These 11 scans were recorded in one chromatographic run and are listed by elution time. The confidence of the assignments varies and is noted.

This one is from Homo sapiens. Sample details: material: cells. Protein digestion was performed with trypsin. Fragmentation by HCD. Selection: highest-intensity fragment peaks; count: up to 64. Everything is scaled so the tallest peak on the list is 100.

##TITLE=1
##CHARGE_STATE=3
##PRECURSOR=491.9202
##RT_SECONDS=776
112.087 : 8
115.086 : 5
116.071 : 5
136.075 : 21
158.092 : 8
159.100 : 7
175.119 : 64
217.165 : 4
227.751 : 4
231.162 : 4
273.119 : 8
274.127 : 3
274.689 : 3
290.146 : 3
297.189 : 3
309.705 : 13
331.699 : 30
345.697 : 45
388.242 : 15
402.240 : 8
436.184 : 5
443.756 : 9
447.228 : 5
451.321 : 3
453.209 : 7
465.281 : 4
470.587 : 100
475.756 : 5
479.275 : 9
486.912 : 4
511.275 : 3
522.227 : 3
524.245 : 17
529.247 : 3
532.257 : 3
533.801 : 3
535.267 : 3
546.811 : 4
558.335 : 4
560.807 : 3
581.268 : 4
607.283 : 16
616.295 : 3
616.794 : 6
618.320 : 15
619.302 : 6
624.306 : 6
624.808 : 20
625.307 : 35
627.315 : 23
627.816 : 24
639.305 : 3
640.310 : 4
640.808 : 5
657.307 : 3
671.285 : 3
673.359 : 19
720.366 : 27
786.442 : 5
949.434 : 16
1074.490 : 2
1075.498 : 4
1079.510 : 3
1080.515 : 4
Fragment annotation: 112.087 -> imm(R-NH3) | 136.075 -> imm(Y) | 158.092 -> y1-NH3 | 175.119 -> y1 | 231.162 -> b1²⁺ | 273.119 -> y2-NH3 | 290.146 -> y2 | 345.697 -> b4²⁺ | 402.240 -> b5²⁺ | 436.184 -> y3-NH3 | 453.209 -> y3 | 470.587 -> precursor-CH4SO³⁺ | 475.756 -> b6²⁺ | 511.275 -> b7²⁺ | 524.245 -> y4 | 558.335 -> b3-NH3 | 607.283 -> y5-CH4SO | 671.285 -> y5 | 673.359 -> b4-NH3 | 720.366 -> y6-CH4SO | 786.442 -> b5-NH3 | 949.434 -> y9-CH4SO
Matches: {"(+304.21)-RGGDLM(+15.99)AYDR": 0.99}
PTMs: a TMTpro tag on the N-terminus and oxidation on M6
Neutral mass: 1472.739 Da

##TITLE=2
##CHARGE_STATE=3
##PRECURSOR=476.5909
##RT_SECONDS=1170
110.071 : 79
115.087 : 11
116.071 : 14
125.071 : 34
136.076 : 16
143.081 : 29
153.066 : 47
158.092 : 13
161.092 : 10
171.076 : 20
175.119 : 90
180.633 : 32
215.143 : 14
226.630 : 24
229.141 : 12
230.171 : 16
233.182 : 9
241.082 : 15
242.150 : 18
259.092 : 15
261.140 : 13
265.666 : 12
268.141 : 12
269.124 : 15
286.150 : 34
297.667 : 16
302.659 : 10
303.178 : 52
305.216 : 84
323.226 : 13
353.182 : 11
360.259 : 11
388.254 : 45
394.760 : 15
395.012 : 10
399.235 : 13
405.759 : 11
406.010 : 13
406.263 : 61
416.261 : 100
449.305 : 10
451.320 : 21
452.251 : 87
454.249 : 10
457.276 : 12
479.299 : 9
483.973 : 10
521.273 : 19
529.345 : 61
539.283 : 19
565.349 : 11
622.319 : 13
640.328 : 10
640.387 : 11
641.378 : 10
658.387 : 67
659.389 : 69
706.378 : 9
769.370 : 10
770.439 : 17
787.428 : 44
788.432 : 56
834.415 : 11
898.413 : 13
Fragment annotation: 158.092 -> y1-NH3 | 175.119 -> y1 | 286.150 -> y2-NH3 | 303.178 -> y2 | 305.216 -> whole tag | 399.235 -> y3-NH3 | 416.261 -> y3 | 452.251 -> b1 | 521.273 -> b2-H2O | 529.345 -> y4 | 539.283 -> b2 | 622.319 -> b3-H2O | 640.328 -> b3 | 658.387 -> y5 | 659.389 -> y5 iso1 | 769.370 -> b4 | 787.428 -> y6 | 788.432 -> y6 iso1 | 834.415 -> b5-CH4SO | 898.413 -> b5
Matches: {"(+304.21)-M(+15.99)STEEIIQR selected as M+1": 0.99}
PTMs: a TMTpro tag on the N-terminus and oxidation on M1
Neutral mass: 1426.751 Da (M+1 peak)

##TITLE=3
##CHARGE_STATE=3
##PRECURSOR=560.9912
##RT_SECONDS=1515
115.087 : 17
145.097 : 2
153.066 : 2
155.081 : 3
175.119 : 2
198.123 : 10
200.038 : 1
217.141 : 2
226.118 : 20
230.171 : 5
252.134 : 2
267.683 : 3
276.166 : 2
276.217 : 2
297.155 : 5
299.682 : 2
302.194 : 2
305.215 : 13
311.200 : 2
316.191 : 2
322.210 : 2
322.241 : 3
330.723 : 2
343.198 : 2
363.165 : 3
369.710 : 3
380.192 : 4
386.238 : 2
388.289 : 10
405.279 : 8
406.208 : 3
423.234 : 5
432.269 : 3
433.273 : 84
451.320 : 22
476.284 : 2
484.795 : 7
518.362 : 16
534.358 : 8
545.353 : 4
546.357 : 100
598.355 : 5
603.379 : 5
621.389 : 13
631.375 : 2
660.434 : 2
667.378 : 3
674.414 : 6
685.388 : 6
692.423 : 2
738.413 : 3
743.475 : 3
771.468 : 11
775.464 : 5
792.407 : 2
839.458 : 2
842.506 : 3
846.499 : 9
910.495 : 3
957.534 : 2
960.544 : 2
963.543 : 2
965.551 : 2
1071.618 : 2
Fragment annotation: no ion series assigned
Matches: unidentified
Neutral mass: 1679.952 Da

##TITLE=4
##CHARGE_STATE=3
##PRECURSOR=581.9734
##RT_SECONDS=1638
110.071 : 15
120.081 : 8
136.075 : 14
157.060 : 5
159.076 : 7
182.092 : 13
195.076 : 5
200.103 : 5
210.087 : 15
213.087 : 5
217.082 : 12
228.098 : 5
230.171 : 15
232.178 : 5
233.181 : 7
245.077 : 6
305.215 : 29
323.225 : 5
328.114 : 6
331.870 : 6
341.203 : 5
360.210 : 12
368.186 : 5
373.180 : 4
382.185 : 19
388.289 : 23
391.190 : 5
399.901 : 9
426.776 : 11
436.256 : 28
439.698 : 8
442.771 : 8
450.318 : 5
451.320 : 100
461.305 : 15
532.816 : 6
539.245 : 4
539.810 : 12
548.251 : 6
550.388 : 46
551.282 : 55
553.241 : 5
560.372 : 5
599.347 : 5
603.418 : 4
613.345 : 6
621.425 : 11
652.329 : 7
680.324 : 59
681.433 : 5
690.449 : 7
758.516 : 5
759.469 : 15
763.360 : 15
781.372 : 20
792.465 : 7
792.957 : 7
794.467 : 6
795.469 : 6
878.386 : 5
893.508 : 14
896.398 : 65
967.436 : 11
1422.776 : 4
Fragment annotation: no ion series assigned
Matches: no reliable match
Neutral mass: 1742.898 Da

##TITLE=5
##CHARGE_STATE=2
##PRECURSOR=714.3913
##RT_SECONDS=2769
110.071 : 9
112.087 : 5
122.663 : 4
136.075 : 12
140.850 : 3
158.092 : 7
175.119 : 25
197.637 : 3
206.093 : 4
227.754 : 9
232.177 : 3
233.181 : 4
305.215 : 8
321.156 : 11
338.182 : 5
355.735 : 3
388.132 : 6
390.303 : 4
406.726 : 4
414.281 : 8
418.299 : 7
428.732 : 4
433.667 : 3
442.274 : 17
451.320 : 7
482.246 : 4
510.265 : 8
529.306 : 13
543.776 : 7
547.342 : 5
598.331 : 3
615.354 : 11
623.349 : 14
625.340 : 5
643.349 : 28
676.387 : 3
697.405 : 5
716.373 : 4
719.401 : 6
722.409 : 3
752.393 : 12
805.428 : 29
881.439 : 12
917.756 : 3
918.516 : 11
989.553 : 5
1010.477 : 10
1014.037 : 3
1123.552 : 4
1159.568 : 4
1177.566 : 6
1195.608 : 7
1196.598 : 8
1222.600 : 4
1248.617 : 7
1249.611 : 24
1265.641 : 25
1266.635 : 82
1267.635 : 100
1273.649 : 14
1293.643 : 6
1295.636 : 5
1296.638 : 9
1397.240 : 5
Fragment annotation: 112.087 -> imm(R-NH3) | 136.075 -> imm(Y) | 158.092 -> y1-NH3 | 175.119 -> y1 | 305.215 -> whole tag | 321.156 -> y2-NH3 | 338.182 -> y2 | 390.303 -> a1 | 418.299 -> b1 | 510.265 -> y4 | 547.342 -> b2 | 623.349 -> y5 | 676.387 -> b3 | 752.393 -> y6 | 805.428 -> b4 | 881.439 -> y7 | 918.516 -> b5 | 989.553 -> b6 | 1010.477 -> y8
Matches: {"(+304.21)-LEQ(+0.98)EIATYR": 0.99}
PTMs: a TMTpro tag on the N-terminus and deamidation on Q3
Neutral mass: 1426.768 Da

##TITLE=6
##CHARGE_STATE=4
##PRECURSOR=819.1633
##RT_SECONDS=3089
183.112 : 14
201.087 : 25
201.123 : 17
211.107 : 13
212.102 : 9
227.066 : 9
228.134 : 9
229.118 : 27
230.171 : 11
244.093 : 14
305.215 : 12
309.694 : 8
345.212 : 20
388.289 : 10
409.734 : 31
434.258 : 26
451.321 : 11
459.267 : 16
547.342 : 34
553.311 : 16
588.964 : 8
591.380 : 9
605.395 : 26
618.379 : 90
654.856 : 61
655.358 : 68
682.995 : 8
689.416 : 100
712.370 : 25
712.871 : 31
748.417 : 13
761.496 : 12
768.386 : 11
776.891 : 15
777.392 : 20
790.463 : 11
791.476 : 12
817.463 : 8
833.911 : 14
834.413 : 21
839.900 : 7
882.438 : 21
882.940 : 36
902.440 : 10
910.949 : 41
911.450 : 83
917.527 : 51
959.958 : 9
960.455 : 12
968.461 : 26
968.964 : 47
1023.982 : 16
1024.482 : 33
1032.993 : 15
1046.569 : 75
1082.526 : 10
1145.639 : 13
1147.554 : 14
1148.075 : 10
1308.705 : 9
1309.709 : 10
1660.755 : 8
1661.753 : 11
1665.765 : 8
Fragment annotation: 305.215 -> whole tag | 434.258 -> b1 | 451.321 -> y1 | 547.342 -> b2 | 605.395 -> y3 | 618.379 -> b3 | 689.416 -> b4 | 761.496 -> y4 | 917.527 -> b6 | 1046.569 -> b7 | 1145.639 -> b8 | 1308.705 -> y9-CH4SO | 1309.709 -> y9-CH4SO iso1
Matches: {"(+304.21)-ELAAEVEVQDGPNEDGEM(+15.99)FMRPGK(+304.21) selected as M+1": 0.45, "(+304.21)-ELAAEVEVQDGPNEDGEMFM(+15.99)RPGK(+304.21) selected as M+1": 0.40}
Too few site-determining ions to place the modification firmly.
Neutral mass: 3272.624 Da (M+1 peak)

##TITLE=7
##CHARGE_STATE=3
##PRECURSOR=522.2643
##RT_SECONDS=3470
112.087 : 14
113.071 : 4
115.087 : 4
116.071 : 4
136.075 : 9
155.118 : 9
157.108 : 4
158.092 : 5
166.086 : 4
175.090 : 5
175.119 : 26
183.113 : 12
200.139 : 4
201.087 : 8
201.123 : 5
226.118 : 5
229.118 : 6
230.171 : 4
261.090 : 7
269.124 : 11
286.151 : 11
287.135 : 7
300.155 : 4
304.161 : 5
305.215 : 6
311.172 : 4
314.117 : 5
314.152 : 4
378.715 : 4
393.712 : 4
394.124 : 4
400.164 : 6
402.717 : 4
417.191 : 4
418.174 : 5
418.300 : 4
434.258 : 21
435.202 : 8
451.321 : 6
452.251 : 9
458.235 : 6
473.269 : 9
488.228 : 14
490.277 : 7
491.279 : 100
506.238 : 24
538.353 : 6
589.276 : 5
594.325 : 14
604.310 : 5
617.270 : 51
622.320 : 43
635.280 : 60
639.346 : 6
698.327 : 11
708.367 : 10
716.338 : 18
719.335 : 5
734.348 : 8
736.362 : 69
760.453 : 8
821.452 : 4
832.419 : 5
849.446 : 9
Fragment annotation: 112.087 -> imm(R-NH3) | 157.108 -> y1-H2O | 158.092 -> y1-NH3 | 175.119 -> y1 | 261.090 -> ME internal | 286.151 -> y2-H2O | 287.135 -> y2-NH3 | 304.161 -> y2 | 305.215 -> whole tag | 314.117 -> E(-18.01)AM internal | 417.191 -> y3-H2O | 418.174 -> y3-NH3 | 434.258 -> b1 | 435.202 -> y3 | 473.269 -> b2-H2O | 488.228 -> y4-H2O | 491.279 -> b2 | 506.238 -> y4 | 594.325 -> a3 | 604.310 -> b3-H2O | 617.270 -> y5 | 622.320 -> b3 | 698.327 -> y6-H2O | 708.367 -> a4 | 716.338 -> y6 | 719.335 -> b4-NH3 | 736.362 -> b4 | 821.452 -> a5 | 832.419 -> b5-NH3 | 849.446 -> b5
Matches: {"(+304.21)-EGMNIVE(-18.01)AMER": 0.70, "(+304.21)-EGMNIVEAME(-18.01)R": 0.05}
Too few site-determining ions to place the modification firmly.
Neutral mass: 1563.771 Da

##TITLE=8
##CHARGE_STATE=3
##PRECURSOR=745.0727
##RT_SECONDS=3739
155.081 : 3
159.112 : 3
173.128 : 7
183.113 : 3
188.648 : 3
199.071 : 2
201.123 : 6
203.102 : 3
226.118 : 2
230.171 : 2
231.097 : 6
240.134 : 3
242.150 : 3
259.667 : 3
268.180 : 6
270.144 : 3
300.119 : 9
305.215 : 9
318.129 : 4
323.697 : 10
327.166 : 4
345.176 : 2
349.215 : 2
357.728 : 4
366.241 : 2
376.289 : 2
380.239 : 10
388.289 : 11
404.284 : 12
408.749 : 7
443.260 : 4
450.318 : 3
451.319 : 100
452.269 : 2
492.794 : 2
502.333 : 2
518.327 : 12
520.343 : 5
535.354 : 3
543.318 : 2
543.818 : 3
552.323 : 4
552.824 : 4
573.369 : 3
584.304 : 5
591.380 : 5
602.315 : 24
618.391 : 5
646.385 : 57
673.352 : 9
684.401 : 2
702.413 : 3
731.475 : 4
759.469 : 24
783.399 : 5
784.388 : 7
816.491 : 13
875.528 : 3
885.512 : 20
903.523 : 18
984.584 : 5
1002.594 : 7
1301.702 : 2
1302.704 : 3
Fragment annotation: 173.128 -> VT-CO internal | 183.113 -> VT-H2O internal | 201.123 -> VT internal | 203.102 -> TE-CO internal | 231.097 -> TE internal | 242.150 -> QI internal | 300.119 -> TES-H2O internal | 305.215 -> whole tag | 318.129 -> TES internal | 345.176 -> GSVT internal | 376.289 -> a1 | 404.284 -> b1 | 451.319 -> y1 | 518.327 -> b2 | 584.304 -> y2-H2O | 602.315 -> y2 | 618.391 -> a3 | 646.385 -> b3 | 673.352 -> y3 | 731.475 -> a4 | 759.469 -> b4 | 783.399 -> y4-H2O | 784.388 -> y4-NH3 | 816.491 -> b5 | 875.528 -> a6 | 885.512 -> b6-H2O | 903.523 -> b6 | 984.584 -> b7-H2O | 1002.594 -> b7 | 1301.702 -> b10-H2O | 1302.704 -> b10-H2O iso1
Matches: {"(+304.21)-VNQIGSVTESLQAC(+47.98)K(+304.21)": 0.70, "(+304.21)-VNQIGSVTESIQAC(+47.98)K(+304.21)": 0.20}
Leucine and isoleucine cannot be told apart here.
Neutral mass: 2232.196 Da

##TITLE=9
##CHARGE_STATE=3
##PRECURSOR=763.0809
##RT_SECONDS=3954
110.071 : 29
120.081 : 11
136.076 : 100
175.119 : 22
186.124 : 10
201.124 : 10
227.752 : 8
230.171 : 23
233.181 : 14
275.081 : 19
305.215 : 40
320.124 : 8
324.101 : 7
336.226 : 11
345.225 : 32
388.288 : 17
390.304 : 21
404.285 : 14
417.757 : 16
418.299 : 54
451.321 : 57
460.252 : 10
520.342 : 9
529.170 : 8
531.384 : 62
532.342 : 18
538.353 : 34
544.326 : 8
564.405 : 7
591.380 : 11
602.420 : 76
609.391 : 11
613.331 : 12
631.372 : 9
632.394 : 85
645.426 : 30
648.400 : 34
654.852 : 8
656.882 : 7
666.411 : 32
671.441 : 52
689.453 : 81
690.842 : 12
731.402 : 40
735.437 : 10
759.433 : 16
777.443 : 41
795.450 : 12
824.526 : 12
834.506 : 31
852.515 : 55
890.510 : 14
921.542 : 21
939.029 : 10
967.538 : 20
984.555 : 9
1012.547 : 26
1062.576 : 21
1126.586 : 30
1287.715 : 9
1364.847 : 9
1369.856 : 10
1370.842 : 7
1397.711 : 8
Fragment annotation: 136.076 -> imm(Y) | 275.081 -> C(+57.02)N internal | 305.215 -> whole tag | 324.101 -> YC(+57.02) internal | 390.304 -> a1 | 418.299 -> b1 | 451.321 -> y1 | 520.342 -> y2-H2O | 531.384 -> b2 | 538.353 -> y2 | 591.380 -> y3-H2O | 602.420 -> b3 | 609.391 -> y3 | 648.400 -> y4-H2O | 666.411 -> y4 | 671.441 -> b4-H2O | 689.453 -> b4 | 759.433 -> y5-H2O | 777.443 -> y5 | 824.526 -> a5 | 834.506 -> b5-H2O | 852.515 -> b5 | 984.555 -> a6 | 1012.547 -> b6 | 1062.576 -> y8 | 1126.586 -> b7 | 1397.711 -> b10
Matches: {"(+304.21)-LIASYC(+57.02)NVGDIE(-18.01)GASK(+304.21)": 0.85}
PTMs: a TMTpro tag on the N-terminus, carbamidomethylation on C6, dehydration on E12 and a TMTpro tag on K16
Neutral mass: 2286.221 Da

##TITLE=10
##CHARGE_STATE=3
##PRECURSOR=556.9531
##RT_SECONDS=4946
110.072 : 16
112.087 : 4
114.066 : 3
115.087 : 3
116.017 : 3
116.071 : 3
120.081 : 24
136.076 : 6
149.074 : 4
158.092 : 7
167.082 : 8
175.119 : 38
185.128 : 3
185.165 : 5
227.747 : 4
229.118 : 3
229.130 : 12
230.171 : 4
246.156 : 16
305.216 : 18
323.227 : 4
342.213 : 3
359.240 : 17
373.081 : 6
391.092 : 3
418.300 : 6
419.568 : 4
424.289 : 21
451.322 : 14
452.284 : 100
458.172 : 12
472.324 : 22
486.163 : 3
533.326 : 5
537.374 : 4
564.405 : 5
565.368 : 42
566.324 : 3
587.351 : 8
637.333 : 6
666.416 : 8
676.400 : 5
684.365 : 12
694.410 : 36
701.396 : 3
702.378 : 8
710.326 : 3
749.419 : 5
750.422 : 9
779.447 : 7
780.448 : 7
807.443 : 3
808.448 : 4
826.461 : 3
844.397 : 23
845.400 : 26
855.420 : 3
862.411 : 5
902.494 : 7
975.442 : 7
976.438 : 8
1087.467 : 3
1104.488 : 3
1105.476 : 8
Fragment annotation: 112.087 -> imm(R-NH3) | 120.081 -> imm(F) | 158.092 -> y1-NH3 | 175.119 -> y1 | 185.128 -> LA internal | 229.118 -> DL internal | 229.130 -> y2-NH3 | 246.156 -> y2 | 305.216 -> whole tag | 342.213 -> y3-NH3 | 359.240 -> y3 | 373.081 -> C(+57.02)N(-17.03)D internal | 424.289 -> a1 | 452.284 -> b1 | 472.324 -> y4 | 486.163 -> C(+57.02)N(-17.03)DL internal | 537.374 -> a2 | 565.368 -> b2 | 587.351 -> y5 | 666.416 -> a3 | 676.400 -> b3-H2O | 684.365 -> y6 | 694.410 -> b3 | 807.443 -> b4-H2O | 844.397 -> y7 | 975.442 -> y8 | 976.438 -> y8 iso1 | 1104.488 -> y9
Matches: {"(+304.21)-FLEMC(+57.02)N(-17.03)DLLAR": 0.75}
Neutral mass: 1667.837 Da

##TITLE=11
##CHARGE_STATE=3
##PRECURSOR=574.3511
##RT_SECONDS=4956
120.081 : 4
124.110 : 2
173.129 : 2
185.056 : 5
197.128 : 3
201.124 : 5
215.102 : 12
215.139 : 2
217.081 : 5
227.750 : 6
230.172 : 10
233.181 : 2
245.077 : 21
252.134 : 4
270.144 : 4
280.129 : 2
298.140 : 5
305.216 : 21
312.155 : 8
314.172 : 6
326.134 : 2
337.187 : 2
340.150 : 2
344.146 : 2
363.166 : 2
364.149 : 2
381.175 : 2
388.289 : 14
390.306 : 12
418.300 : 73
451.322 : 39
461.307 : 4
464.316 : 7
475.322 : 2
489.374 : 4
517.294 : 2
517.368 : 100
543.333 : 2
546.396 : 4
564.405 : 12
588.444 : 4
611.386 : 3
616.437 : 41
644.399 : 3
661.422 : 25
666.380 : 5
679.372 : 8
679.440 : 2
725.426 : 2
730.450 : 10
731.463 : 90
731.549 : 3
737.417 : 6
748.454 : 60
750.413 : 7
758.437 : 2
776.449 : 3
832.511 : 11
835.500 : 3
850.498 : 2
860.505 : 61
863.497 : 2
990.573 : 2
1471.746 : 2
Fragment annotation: 173.129 -> LS-CO internal | 185.056 -> SN(-17.03) internal | 201.124 -> LS internal | 215.102 -> VD internal | 217.081 -> DE-CO internal | 245.077 -> DE internal | 280.129 -> LSN(-17.03)-H2O internal | 298.140 -> LSN(-17.03) internal | 305.216 -> whole tag | 314.172 -> VVD internal | 326.134 -> VDE-H2O internal | 344.146 -> VDE internal | 390.306 -> a1 | 418.300 -> b1 | 451.322 -> y1 | 489.374 -> a2 | 517.368 -> b2 | 546.396 -> y2-H2O | 564.405 -> y2 | 588.444 -> a3 | 616.437 -> b3 | 644.399 -> y3-NH3 | 661.422 -> y3 | 730.450 -> y4-H2O | 731.463 -> b4 | 748.454 -> y4 | 832.511 -> a5 | 860.505 -> b5 | 990.573 -> y6
Matches: {"(+304.21)-IVVDELSN(-17.03)LK(+304.21)": 0.75}
Neutral mass: 1720.031 Da